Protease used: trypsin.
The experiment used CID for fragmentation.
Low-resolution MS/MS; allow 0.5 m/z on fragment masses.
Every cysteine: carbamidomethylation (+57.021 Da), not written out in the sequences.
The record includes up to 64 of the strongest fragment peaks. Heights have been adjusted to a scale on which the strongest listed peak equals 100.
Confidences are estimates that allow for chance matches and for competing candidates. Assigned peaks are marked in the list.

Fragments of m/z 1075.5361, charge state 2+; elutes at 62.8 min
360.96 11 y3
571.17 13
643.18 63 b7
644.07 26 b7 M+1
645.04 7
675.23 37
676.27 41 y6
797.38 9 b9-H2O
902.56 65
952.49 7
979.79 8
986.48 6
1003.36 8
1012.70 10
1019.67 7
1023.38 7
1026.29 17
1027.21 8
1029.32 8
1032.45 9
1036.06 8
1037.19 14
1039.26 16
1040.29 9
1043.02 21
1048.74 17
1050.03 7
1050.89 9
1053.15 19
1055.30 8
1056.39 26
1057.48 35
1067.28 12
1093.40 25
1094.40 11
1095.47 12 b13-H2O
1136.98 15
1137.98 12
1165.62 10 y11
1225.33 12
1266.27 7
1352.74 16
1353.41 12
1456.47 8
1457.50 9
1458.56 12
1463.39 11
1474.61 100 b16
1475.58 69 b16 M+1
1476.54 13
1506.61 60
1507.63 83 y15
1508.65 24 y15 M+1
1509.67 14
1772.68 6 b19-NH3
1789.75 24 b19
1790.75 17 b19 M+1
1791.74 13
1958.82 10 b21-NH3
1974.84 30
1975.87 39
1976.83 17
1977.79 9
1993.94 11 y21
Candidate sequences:
* RGTGGVDTAAVGAVFDISN[+0.9840]ADR - 60%